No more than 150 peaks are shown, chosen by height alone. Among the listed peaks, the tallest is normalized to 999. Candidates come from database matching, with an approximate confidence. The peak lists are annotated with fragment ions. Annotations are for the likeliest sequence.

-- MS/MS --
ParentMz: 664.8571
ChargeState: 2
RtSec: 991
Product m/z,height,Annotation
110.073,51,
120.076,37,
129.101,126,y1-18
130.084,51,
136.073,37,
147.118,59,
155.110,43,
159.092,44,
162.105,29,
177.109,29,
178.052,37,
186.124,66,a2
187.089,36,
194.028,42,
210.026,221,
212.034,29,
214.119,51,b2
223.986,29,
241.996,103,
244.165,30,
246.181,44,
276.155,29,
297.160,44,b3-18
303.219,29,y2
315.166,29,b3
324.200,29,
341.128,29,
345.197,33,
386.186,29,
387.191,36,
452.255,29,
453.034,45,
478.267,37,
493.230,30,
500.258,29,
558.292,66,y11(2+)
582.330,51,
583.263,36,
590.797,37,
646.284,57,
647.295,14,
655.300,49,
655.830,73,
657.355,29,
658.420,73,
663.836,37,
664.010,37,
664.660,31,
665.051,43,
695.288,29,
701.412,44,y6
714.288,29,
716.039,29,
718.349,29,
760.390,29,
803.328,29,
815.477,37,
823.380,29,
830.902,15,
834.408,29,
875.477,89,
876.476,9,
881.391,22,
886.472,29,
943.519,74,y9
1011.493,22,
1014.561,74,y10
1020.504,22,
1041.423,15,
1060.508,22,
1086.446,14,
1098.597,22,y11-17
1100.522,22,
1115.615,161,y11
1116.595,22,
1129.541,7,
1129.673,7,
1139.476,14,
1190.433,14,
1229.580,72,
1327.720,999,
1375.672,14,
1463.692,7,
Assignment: NVTAGANPMGLRK
ID confidence: very likely, 90%
Precursor error: -2.6 ppm | Cleavages seen: 5 of 12 | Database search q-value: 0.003 | From protein: Chaperonin GroEL (groEL, Q6HPC7) | Residues: 105-117 | Organism: Bacillus thuringiensis | Precursor neutral mass: 1327.700 Da | Residues the ladder does not order: N1-V2, G5-N7, P8-L11, R12-K13

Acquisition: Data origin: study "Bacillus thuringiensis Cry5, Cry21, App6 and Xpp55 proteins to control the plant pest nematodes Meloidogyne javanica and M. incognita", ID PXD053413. The sample originates from Bacillus thuringiensis. Digestion enzyme: trypsin. Measured on TripleTOF 6600.